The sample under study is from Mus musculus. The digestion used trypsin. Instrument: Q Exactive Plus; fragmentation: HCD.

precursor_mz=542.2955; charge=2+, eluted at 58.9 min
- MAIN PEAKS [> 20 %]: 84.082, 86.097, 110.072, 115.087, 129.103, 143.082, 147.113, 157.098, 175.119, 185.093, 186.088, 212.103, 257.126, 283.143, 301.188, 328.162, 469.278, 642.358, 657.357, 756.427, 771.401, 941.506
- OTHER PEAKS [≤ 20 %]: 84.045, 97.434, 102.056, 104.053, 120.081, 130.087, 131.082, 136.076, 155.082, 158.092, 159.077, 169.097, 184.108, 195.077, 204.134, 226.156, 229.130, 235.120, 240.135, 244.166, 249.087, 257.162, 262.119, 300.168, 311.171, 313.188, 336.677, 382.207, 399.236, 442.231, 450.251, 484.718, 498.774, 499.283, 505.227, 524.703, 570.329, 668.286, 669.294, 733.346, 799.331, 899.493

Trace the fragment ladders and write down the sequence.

For precursor m/z 542.2955 and charge 2+: neutral mass 1082.576 Da.

For the y series, read from the C-terminus and start from water plus a proton (19.018):
y1 147.113: +128.095 = K
y2 204.134: +57.021 = G
y3 301.188: +97.054 = P
y5 469.278: +168.090 = possibly A + P (order not shown)
y6 570.329: +101.051 = T
y7 657.357: +87.028 = S
y8 756.427: +99.070 = V
y(n) 941.506: +185.079 = possibly A + N, or G + Q (order not shown)
Gap from the last y ion to MH+: 142.08 = perhaps A + A

Beginning at a proton (1.007), read the b ions from the N-terminus:
b2 143.082: +142.075 = perhaps A + A
b(n) 257.126: +114.044 = perhaps N, or G + G
b(n) 328.162: +71.036 = A

Together the steps give (142.075 Da)(114.044 Da)AVST(168.090 Da)PGK, with each open stretch written as its mass.

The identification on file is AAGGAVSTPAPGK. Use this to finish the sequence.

142.075 Da is AA, whose residues add up to 142.074.
114.044 Da is GG, whose residues add up to 114.043.
168.090 Da is PA, whose residues add up to 168.090.
Whole peptide: calculated 1082.572 Da, measured 1082.576.

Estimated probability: 99%
Marked peaks: 84.08 is immonium K-NH3; 115.09 is a2; 129.10 is y1-H2O; 130.09 is y1-NH3; 143.08 is b2; 147.11 is y1; 186.09 is AGG internal; 204.13 is y2; 229.13 is a4; 257.13 is b4; 300.17 is a5; 301.19 is y3; 328.16 is b5; 469.28 is y5; 570.33 is y6; 657.36 is y7; 756.43 is y8; 941.51 is y11